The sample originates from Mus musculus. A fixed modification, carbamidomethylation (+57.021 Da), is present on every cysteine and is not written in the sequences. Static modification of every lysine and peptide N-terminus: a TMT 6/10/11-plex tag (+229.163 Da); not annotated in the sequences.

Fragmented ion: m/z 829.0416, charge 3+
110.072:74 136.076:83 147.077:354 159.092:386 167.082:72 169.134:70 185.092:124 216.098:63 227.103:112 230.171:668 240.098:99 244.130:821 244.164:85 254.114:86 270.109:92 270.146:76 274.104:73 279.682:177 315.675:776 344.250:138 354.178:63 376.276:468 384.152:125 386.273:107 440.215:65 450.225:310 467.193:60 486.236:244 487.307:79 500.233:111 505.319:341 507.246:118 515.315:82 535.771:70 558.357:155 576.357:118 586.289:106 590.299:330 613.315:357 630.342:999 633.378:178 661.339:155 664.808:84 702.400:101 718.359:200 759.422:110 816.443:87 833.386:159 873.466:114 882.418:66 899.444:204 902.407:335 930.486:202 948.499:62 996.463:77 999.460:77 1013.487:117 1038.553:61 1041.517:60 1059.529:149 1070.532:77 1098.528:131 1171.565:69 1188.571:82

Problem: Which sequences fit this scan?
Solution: REDPGDNWEEGGGGS[+79.9663]GAEK [0.99]

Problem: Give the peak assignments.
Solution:
  376.276 y1
  505.319 y2
  576.357 y3
  633.378 y4
  386.273 b1
  515.315 b2
  630.342 b3
  315.675 b3++
  899.444 b6
  450.225 b6++
  1013.487 b7
  507.246 b7++
  664.808 b9++
  487.307 y2-H2O
  702.400 y5-H3PO4
  759.422 y6-H3PO4
  816.443 y7-H3PO4
  873.466 y8-H3PO4
  930.486 y9-H3PO4
  1059.529 y10-H3PO4
  1188.571 y11-H3PO4
  613.315 b3-NH3
  882.418 b6-NH3
  996.463 b7-NH3
  270.109 internal DPG
  384.152 internal PGDN
  159.092 imm. W
  230.171 tag ion

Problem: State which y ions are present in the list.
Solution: y1, y2, y3 and y4.

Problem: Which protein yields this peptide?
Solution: Protein CDV3 (Cdv3, Q4VAA2), residues 141 to 159.